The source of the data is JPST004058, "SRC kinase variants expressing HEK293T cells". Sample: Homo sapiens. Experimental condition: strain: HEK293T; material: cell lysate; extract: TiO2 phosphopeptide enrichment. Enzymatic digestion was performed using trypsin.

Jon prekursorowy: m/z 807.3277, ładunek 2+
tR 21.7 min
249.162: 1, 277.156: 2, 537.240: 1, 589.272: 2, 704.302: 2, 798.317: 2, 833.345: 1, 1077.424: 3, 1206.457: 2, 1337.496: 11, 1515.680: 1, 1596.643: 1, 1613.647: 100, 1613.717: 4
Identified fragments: 249.16 a(2) | 277.16 b(2) | 537.24 b(4) | 589.27 y(4) | 704.30 y(5) | 798.32 prec-H2O++ | 833.35 y(6) | 1077.42 y(8) | 1206.46 y(9) | 1337.50 y(10) | 1613.65 prec
What it could be:
- YLMEEDEDAY[Phospho]KK [0.99]
PTMs: phosphorylation on Y10
Chemical formula: C67H101N14O28PS
Calculated monoisotopic mass: 1612.6368 Da
Precursor mass error: +2.5 ppm
Explained intensity: 96%
Bonds covered: 6 of 11
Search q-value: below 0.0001
Observed mass: 1612.641 Da
Order not shown by the fragments: Y1-L2, E5-D6, A9-K12